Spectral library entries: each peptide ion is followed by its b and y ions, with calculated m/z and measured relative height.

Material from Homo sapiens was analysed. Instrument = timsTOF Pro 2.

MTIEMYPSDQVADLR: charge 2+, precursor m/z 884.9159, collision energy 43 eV
288.203 57 y2
474.267 42 y4
475.222 23 b4
606.263 53 b5
701.394 37 y6
769.326 38 b6
816.421 28 y7
903.453 76 y8
1000.506 100 y9
1068.438 48 b9
1163.569 44 y10
1294.610 36 y11

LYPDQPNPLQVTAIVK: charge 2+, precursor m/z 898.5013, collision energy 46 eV
359.265 100 y3
531.350 40 y5
758.477 64 y7
871.561 52 y8
968.614 6 y9
1082.657 36 y10
1179.710 37 y11

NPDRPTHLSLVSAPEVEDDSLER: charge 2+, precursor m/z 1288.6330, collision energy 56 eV
417.246 25 y3
504.278 62 y4
619.305 46 y5
818.390 40 b7
1230.659 100 b11

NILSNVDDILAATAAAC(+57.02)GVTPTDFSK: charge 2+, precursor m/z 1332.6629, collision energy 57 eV
641.362 100 b6
694.341 40 y6
871.416 64 b8
1168.621 77 b11
1182.546 84 y11
1253.583 48 y12
1324.620 55 y13

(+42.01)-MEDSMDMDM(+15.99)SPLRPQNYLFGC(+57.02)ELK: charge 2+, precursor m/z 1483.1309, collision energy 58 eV
505.160 69 b4
606.292 100 y5
753.360 47 y6
882.268 56 b7
997.295 63 b8
1231.362 75 b10
1368.662 74 y11

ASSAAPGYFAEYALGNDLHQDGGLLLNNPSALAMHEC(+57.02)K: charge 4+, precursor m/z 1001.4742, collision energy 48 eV
246.108 28 b3
317.146 56 b4
388.183 73 b5
572.268 100 y10 2+
573.245 29 y4
686.311 57 y12 2+
704.285 67 y5
705.320 33 b8
775.323 47 y6
799.395 61 y14 2+
852.389 83 b9
888.407 70 y7
959.444 54 y8
1046.476 51 y9
1143.529 95 y10
1203.553 38 b24 2+
1217.086 41 y22 2+
1257.571 32 y11
1371.614 47 y12
1394.679 42 y26 2+
1576.250 42 y29 2+

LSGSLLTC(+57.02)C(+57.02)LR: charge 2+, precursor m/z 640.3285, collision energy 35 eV
258.145 30 b3
458.261 71 b5
709.312 100 y5
822.396 44 y6
935.480 61 y7
1079.534 50 y9
1166.566 66 y10

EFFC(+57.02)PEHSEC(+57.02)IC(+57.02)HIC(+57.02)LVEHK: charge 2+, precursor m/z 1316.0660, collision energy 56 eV
413.214 57 y3
681.270 35 b5
785.397 44 y6
1034.404 100 b8
1035.540 34 y8

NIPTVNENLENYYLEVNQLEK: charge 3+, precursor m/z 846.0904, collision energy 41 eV
389.239 52 y3
486.772 20 y8 2+
517.298 72 y4
568.303 75 y9 2+
631.341 30 y5
730.409 86 y6
768.389 11 b7
859.452 22 y7
882.432 30 b8
972.536 100 y8
995.516 51 b9
1135.599 42 y9
1155.068 51 y19 2+
1401.664 19 b12

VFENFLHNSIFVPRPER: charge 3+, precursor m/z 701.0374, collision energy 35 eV
401.214 64 y3
490.230 61 b4
507.298 46 y8 2+
550.814 73 y9 2+
637.298 55 b5
654.368 32 y5
676.365 56 y11 2+
732.907 50 y12 2+
806.441 82 y13 2+
863.463 82 y14 2+
900.505 13 y7
927.984 66 y15 2+
963.997 55 b16 2+
1001.518 100 y16 2+
1013.589 54 y8

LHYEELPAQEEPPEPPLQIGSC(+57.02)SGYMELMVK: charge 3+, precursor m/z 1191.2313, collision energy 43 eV
377.222 49 y3
750.389 45 y6
785.383 43 b6
831.886 54 b14 2+
880.412 13 b15 2+
882.436 57 b7
955.465 16 y17 2+
1106.052 100 b19 2+
1117.039 39 y20 2+
1134.563 53 b20 2+
1181.560 50 y21 2+

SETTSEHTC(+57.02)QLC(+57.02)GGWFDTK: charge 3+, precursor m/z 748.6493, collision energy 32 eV
506.209 85 b5
637.770 80 b11 2+
696.335 63 y5
753.357 29 y6
805.348 79 y13 2+
810.378 100 y7
963.909 44 y16 2+
970.409 47 y8
1014.433 61 y17 2+
1083.493 66 y9
1161.448 90 b10